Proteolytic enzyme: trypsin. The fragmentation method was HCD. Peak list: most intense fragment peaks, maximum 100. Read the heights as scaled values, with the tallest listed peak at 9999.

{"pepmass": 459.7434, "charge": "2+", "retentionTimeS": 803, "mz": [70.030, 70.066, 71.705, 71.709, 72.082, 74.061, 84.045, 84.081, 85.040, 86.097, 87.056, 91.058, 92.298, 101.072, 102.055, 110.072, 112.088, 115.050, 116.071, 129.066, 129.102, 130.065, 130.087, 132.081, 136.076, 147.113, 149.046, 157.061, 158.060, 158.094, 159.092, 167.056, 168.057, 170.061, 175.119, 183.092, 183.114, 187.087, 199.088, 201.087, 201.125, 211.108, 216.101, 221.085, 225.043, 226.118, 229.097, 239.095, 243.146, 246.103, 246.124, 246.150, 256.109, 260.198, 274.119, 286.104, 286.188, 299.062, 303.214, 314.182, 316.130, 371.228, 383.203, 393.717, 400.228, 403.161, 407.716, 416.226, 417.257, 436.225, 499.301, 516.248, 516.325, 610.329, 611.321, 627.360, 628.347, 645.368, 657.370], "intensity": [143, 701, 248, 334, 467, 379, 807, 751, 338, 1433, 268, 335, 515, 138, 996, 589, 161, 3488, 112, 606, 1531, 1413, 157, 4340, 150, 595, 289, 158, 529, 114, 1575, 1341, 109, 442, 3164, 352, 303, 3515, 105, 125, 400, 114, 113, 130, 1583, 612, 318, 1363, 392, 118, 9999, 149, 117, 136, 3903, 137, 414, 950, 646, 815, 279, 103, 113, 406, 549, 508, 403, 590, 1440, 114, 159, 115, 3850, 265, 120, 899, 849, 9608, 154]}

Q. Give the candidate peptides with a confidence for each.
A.
1. SWEVNKR, probability 99%

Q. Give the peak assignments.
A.
175.119: y1
303.214: y2
417.257: y3
516.325: y4
645.368: y5
416.226: y6++
274.119: b2
403.161: b3
158.094: y1-NH3
286.188: y2-NH3
400.228: y3-NH3
499.301: y4-NH3
627.360: y5-H2O
628.347: y5-NH3
314.182: y5-H2O++
407.716: y6-NH3++
256.109: b2-H2O
246.124: a2
243.146: NK internal
316.130: WE internal
72.082: immonium V
84.045: immonium E-H2O
84.081: immonium K-NH3
87.056: immonium N
102.055: immonium E
112.088: immonium R-NH3
159.092: immonium W

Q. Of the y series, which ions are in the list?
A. y1, y2, y3, y4, y5 and y6.